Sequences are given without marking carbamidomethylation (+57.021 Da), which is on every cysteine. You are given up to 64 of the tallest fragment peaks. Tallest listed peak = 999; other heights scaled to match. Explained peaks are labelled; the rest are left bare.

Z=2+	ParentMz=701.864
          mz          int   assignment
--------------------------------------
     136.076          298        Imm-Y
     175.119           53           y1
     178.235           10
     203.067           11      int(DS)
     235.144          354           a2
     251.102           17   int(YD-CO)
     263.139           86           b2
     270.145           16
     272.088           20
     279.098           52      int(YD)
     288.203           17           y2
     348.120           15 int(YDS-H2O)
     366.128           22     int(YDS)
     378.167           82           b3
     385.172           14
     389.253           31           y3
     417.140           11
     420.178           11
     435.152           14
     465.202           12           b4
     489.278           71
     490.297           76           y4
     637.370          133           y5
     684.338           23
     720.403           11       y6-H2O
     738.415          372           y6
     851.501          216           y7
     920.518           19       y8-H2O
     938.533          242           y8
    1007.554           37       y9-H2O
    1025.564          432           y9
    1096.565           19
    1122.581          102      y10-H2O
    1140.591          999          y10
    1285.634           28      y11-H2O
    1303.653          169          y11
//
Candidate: VYDSSLTFTTIR
Estimated confidence: secure
Lower-ranked matches: nothing close
Molecular formula: C63H99N15O21
Calculated mass: 1401.7140 Da
Explained intensity: 95%
Organism: Trichoplusia ni

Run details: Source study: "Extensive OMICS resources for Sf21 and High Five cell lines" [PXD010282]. Organisms in this study: Spodoptera frugiperda and Trichoplusia ni. Sample conditions: strain: High Five; material: cells; extract: tryptic peptides, high pH reversed-phase prefractionated; method: MaxQuant Andromeda peak list, HCD FTMS. The peptides result from digestion with trypsin. Multiply charged fragments may be listed at their singly charged m/z, since the data were charge-deconvoluted.